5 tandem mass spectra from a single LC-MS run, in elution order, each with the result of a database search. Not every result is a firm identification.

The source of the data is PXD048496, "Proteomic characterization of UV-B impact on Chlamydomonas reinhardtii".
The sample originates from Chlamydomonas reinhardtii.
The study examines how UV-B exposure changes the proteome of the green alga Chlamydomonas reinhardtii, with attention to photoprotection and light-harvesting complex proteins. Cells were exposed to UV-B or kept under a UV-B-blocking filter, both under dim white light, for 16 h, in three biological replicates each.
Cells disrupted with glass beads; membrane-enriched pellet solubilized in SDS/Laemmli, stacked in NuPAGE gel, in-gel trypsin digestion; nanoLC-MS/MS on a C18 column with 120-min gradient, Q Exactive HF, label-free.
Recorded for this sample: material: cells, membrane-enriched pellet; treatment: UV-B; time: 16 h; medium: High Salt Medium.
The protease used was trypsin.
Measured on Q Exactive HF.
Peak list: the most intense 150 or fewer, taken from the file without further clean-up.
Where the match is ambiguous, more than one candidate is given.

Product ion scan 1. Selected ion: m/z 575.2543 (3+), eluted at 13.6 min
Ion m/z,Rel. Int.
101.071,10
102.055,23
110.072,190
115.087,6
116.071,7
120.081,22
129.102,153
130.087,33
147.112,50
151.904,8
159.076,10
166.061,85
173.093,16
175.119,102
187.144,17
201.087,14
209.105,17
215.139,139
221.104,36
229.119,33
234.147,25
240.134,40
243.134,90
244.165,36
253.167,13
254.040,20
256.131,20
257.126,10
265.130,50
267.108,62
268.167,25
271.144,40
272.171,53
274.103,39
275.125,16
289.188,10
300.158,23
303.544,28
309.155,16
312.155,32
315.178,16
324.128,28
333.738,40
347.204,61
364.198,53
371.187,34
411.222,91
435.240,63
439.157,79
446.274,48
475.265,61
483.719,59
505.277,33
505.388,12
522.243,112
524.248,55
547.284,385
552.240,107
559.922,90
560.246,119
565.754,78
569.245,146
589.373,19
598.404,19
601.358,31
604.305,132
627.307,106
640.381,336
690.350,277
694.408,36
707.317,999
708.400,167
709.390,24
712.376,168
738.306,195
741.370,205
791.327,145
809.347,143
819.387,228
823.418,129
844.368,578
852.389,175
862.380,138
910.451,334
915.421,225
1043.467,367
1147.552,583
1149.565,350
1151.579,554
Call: [Formyl]-HTGDLEGAAHC[Carbamidomethyl]AETAR (probable)
Peaks accounted for: 175.119: y1 | 347.204: y3 | 547.284: y5 | 707.317: y6 | 844.368: y7 | 915.421: y8 | 1043.467: y10 | 522.243: y10²⁺ | 166.061: b1 | 267.108: b2 | 324.128: b3 | 439.157: b4 | 552.240: b5 | 738.306: b7 | 809.347: b8 | 791.327: b8-H2O | 862.380: b9-H2O | 524.248: a5 | 569.245: precursor-H2O³⁺ | 159.076: TG internal | 173.093: TA internal | 201.087: AE internal | 209.105: AH internal | 215.139: LE-CO internal | 229.119: DL internal | 243.134: LE internal | 274.103: TGD internal | 300.158: LEG internal | 102.055: imm. E | 110.072: imm. H

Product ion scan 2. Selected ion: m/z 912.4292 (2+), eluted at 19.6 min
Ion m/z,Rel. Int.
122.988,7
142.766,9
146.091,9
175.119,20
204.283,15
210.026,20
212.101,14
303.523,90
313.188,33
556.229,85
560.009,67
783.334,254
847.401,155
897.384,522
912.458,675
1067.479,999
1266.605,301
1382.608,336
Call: AIQESDIGINPNND[Dehydrated]GER (unlikely); or AIQESDIGINPNNDGE[Dehydrated]R (unlikely)
Peaks accounted for, taking the likeliest candidate: 175.119: y1 | 783.334: y7 | 897.384: y8 | 1067.479: y10 | 1382.608: y13 | 313.188: b3 | 212.101: NP internal

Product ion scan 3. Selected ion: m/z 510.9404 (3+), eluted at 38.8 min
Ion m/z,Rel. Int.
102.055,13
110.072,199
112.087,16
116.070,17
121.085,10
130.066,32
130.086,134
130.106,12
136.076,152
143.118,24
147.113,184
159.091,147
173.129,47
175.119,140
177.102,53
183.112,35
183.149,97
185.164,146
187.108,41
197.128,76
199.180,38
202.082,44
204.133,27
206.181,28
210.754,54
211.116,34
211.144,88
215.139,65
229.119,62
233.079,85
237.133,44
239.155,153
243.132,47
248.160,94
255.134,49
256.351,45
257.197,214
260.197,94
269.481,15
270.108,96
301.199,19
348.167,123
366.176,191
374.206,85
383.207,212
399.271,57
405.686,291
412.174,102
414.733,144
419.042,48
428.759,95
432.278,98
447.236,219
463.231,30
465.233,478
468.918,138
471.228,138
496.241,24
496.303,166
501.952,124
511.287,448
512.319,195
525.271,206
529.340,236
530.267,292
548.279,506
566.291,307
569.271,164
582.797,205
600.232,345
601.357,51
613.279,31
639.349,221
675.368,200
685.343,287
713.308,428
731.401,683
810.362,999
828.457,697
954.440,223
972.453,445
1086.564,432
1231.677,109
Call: [Formyl]-VHTVTHPGDLWLK (probable)
Peaks accounted for: 147.113: y1 | 260.197: y2 | 731.401: y6 | 828.457: y7 | 414.733: y7²⁺ | 366.176: b3 | 566.291: b5 | 972.453: b9 | 130.086: y1-NH3 | 525.271: y9-NH3²⁺ | 348.167: b3-H2O | 447.236: b4-H2O | 548.279: b5-H2O | 685.343: b6-H2O | 954.440: b9-H2O | 237.133: a2 | 270.108: PGD internal | 569.271: PGDLW internal | 110.072: imm. H | 159.091: imm. W

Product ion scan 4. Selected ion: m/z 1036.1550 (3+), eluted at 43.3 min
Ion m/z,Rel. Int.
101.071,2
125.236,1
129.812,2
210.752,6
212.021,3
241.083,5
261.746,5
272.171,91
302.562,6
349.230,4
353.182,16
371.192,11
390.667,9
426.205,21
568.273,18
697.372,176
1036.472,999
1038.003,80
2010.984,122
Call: ELQEETSVDPASVSM[Oxidation]TQVGAFADPGRDPR picked at isotope +1 (possible)
Peaks accounted for: 272.171: y2 | 697.372: y6 | 1038.003: y20²⁺ | 371.192: b3 | 353.182: b3-H2O | 101.071: imm. Q

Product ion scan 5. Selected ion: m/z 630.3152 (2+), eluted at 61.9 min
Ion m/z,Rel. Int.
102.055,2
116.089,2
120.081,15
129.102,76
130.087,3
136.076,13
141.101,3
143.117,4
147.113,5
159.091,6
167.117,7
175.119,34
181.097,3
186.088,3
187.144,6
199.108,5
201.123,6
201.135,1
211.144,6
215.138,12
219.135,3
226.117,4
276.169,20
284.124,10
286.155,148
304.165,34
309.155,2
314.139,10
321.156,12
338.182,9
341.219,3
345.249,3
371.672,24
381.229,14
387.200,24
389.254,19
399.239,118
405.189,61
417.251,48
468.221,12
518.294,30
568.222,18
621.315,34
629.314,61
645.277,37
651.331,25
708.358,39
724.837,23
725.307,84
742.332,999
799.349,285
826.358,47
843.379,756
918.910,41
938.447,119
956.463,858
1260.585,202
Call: [Formyl]-FKLTPC[Carbamidomethyl]FYR (probable)
Peaks accounted for: 175.119: y1 | 338.182: y2 | 645.277: y4 | 742.332: y5 | 371.672: y5²⁺ | 843.379: y6 | 956.463: y7 | 304.165: b2 | 417.251: b3 | 518.294: b4 | 321.156: y2-NH3 | 468.221: y3-NH3 | 725.307: y5-NH3 | 826.358: y6-NH3 | 938.447: y7-H2O | 286.155: b2-H2O | 399.239: b3-H2O | 276.169: a2 | 389.254: a3 | 621.315: precursor-H2O²⁺ | 181.097: TP-H2O internal | 187.144: LT-CO internal | 199.108: TP internal | 215.138: LT internal | 568.222: PC[Carbamidomethyl]FY internal | 120.081: imm. F | 136.076: imm. Y